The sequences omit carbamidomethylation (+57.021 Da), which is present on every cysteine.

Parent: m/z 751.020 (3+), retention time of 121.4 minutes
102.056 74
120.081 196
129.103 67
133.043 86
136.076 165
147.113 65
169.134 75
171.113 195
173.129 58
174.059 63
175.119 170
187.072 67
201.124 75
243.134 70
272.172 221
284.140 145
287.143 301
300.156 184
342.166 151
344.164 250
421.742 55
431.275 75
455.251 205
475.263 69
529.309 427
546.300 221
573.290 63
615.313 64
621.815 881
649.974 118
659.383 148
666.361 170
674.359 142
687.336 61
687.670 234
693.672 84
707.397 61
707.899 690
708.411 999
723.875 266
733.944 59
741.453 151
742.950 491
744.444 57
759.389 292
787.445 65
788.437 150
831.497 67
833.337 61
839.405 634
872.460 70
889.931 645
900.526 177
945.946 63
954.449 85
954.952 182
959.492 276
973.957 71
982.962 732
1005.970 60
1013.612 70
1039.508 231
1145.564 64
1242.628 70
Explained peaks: 175.119 [y1], 431.275 [y3], 546.300 [y4], 674.359 [y5], 787.445 [y6], 900.526 [y7], 1013.612 [y8], 666.361 [y11 2+], 723.875 [y12 2+], 759.389 [y13 2+], 839.405 [y14 2+], 889.931 [y15 2+], 954.449 [y16 2+], 982.962 [y17 2+], 1039.508 [y18 2+], 174.059 [b1], 287.143 [b2], 344.164 [b3], 945.946 [y16-NH3 2+], 973.957 [y17-H2O 2+], 300.156 [int(LGE)], 102.056 [E immonium], 133.043 [C(cam) immonium], 954.952 [y16 2+ M+1]
Best hit: (+42.01)-MLGETCADCGTILLQDKQR
Estimated probability: 99%
Intensity explained: 42% | Backbone bonds with an ion: 15 of 18 | Source protein: Protein ZNRD2 (ZNRD2, O60232) | Location: 48-66 | Taxon: Homo sapiens

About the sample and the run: This sample is of Homo sapiens origin. Conditions of this sample: strain: K562; material: cytoplasmic fraction; extract: total protein; method: nanoLC-MS/MS Q Exactive Plus, data-dependent. Peptides were produced with trypsin as the protease. Fragmentation technique: HCD.